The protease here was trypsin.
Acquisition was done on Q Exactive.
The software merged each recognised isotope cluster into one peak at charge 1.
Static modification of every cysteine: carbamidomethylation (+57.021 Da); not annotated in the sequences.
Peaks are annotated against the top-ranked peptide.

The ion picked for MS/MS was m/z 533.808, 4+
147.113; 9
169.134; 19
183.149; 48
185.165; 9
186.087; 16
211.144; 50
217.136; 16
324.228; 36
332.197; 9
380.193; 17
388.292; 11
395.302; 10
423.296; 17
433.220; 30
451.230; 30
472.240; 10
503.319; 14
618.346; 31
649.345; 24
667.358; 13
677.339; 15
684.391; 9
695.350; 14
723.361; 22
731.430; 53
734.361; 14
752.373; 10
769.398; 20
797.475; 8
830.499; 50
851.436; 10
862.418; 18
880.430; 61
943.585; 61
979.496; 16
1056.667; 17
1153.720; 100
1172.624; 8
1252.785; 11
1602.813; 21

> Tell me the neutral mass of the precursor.
The m/z less the proton mass (1.00728), all multiplied by 4, is 2131.203 Da.

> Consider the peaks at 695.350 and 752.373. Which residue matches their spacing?
It works out to 57.023, which fits glycine (G) (residue mass 57.021).

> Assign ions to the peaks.
147.113 [y1]; 183.149 [internal PL-CO]; 186.087 [internal GQ]; 211.144 [internal PL]; 324.228 [internal PLL]; 380.193 [b3]; 388.292 [y3]; 423.296 [internal VPLL]; 433.220 [b4-H2O]; 451.230 [b4]; 472.240 [internal IDDK]; 503.319 [y4]; 618.346 [y5]; 667.358 [a6]; 677.339 [b6-H2O]; 695.350 [b6]; 731.430 [y6]; 734.361 [b7-H2O]; 752.373 [b7]; 830.499 [y7]; 862.418 [b8-H2O]; 880.430 [b8]; 943.585 [y8]; 979.496 [b9]; 1056.667 [y9]; 1153.720 [y10]; 1252.785 [y11]

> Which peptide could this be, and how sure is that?
ELHAPFGQVPLLVIDDKIK
How sure: 99%
Alternative assignments: nothing close

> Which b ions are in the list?
b3, b4, b6, b7, b8 and b9.

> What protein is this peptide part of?
Glutathione transferase (NEMVEDRAFT_v1g162659, A7RTW9), residues 45 to 63.

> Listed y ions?
y1, y3, y4, y5, y6, y7, y8, y9, y10 and y11.

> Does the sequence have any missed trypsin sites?
The sequence shows 1: after K17.